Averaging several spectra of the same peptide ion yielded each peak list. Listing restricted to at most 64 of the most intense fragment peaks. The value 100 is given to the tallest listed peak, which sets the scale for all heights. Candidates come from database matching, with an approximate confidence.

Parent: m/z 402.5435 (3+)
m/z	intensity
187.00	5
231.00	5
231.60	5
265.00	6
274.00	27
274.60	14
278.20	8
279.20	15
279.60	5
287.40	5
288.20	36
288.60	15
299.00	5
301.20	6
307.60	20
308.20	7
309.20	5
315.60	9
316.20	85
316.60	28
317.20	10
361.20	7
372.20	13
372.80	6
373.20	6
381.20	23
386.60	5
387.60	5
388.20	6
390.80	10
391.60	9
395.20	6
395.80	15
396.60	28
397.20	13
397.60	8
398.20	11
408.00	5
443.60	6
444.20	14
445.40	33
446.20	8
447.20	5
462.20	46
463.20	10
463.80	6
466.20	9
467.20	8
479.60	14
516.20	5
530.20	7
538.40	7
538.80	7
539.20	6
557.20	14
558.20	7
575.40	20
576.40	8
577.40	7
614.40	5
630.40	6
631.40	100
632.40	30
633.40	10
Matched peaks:
388.20	y3
445.40	y4
631.40	y5
316.20	y5++
361.20	b4
462.20	b5
575.40	b6
288.20	b6++
381.20	b7++
466.20	b9++
446.20	y4 isotope
463.20	b5 isotope
576.40	b6 isotope
632.40	y5 isotope
Proposed sequence: SSADTLWGIQK (near certain, 99%)
Molecular formula: C53H84N14O18
Theoretical neutral mass: 1204.6088 Da
Share of listed intensity explained: 47%
Protein: L-lactate dehydrogenase B-A chain (ldhba, Q9PVK4)

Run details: The sample under study is from Danio rerio. Spectra were acquired by CID fragmentation. Low-resolution MS/MS; allow 0.5 m/z on fragment masses.